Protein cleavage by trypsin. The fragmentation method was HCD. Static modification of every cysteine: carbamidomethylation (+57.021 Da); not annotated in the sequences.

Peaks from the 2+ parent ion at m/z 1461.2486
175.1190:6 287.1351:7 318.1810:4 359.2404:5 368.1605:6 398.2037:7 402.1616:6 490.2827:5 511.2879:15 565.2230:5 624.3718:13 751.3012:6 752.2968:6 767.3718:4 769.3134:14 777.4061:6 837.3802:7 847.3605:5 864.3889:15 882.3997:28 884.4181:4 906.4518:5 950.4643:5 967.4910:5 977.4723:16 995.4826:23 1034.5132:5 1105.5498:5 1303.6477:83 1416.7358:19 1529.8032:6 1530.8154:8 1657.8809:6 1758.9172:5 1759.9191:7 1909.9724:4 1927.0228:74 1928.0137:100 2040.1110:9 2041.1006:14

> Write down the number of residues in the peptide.
26 residues.

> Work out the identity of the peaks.
175.1190 [y1 +R], 359.2404 [y3 +AL], 490.2827 [y4 +M], 777.4061 [y6 +TW], 906.4518 [y7 +E], 1034.5132 [y8 +Q], 1105.5498 [y9 +A], 1303.6477 [y11 +PT], 1416.7358 [y12 +I], 1529.8032 [y13 +I], 1657.8809 [y14 +Q], 1758.9172 [y15 +T], 1927.0228 [y17 +PA], 2040.1110 [y18 +L], 402.1616 [b4], 565.2230 [b5 +Y], 769.3134 [b7 +GF], 882.3997 [b8 +L], 995.4826 [b9 +L], 1909.9724 [y17-NH3], 751.3012 [b7-H2O], 752.2968 [b7-NH3], 864.3889 [b8-H2O], 977.4723 [b9-H2O], 967.4910 [a9], 287.1351 [int(TGQ)], 318.1810 [int(GFL)], 368.1605 [int(YGF)], 398.2037 [int(PATQ)], 511.2879 [int(PATQI)], 624.3718 [int(PATQII)], 1530.8154 [y13+i], 1759.9191 [y15+i], 1928.0137 [y17+i], 2041.1006 [y18+i]

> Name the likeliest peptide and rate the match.
1. DTGQYGFLLPATQIIPTAQETWMALR [0.99]

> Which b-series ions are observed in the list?
b4, b5, b7, b8 and b9.

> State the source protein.
Carboxypeptidase A5 (CPA5, Q8WXQ8), residues 400 to 425.